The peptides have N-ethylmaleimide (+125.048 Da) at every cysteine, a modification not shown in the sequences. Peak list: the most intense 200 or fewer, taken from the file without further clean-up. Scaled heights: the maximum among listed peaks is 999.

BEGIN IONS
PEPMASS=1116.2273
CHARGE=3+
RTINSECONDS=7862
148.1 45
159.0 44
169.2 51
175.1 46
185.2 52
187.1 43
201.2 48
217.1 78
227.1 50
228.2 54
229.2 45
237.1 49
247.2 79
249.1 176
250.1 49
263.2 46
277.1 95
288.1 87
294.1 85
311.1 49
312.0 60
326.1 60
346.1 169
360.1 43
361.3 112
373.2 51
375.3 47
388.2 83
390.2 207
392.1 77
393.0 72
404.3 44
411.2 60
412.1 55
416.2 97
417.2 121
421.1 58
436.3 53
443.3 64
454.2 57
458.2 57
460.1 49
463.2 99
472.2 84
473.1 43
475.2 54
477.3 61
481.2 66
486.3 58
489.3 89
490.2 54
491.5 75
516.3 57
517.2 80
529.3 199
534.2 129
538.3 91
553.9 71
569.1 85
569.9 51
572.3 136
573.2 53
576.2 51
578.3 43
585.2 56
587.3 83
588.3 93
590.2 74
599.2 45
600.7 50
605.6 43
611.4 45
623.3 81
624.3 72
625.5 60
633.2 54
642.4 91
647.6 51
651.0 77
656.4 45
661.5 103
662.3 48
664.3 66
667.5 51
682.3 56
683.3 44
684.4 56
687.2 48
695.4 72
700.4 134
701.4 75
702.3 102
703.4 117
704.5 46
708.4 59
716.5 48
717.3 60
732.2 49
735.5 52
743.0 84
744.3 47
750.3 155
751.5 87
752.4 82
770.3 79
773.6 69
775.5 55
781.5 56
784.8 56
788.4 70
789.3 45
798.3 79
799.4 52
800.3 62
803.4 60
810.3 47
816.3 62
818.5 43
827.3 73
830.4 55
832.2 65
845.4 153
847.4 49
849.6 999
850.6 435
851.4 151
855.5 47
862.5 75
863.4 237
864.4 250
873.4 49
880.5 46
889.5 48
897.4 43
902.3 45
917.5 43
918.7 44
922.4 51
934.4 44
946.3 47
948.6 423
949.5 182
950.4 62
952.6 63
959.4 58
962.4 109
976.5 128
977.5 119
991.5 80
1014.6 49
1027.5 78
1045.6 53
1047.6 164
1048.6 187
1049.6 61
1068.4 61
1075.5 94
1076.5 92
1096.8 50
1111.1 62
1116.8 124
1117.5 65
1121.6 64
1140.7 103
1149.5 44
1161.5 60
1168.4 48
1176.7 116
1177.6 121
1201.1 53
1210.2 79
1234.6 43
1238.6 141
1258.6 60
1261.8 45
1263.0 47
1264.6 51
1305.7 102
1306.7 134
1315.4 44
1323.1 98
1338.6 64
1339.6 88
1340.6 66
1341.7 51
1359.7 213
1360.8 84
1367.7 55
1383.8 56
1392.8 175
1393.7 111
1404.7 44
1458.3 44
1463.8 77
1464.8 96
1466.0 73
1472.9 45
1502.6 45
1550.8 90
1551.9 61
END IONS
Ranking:
* YIDAASELIVYTYFFSASEEVVPEYVTLK (almost certain)
PTMs: none
Molecular formula: C159H232N30O49
Calculated monoisotopic mass: 3345.6584 Da
Precursor mass error: +0.5 ppm
Backbone bonds with an ion: 19 of 28
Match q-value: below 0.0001
Protein: Protein disulfide-isomerase TMX3 (TMX3, Q96JJ7)
Order taken from the database: Y1-I2, S6-E7, Y13-F15, V22-E24, Y25-V26, T27-K29
Marked peaks: y7 or y15^2 849.6; y8 948.6; b8 863.4; y8 isotope 949.5; a2 249.1; y12 1392.8; y9 1047.6; b7 750.3; b8-H2O 845.4; b11 1238.6; b5 534.2; b9 976.5; y10 1176.7; y3 361.3; y12 isotope 1393.7; y11 1305.7; b4 463.2; b2 277.1; b10 1075.5; y14 1550.8; b12 1339.6; b7 isotope 751.5; y5 623.3; y13 1463.8; b3 392.1; b12 isotope 1340.6; y14 isotope 1551.9; b5-H2O 516.3

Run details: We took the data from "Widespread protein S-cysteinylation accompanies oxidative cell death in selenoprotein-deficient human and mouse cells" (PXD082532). The study covers Homo sapiens and Mus musculus. Peptides were produced with trypsin as the protease. Instrument = Orbitrap Fusion Lumos; fragmentation = HCD. The fragment scans are low resolution (about ±0.5 m/z).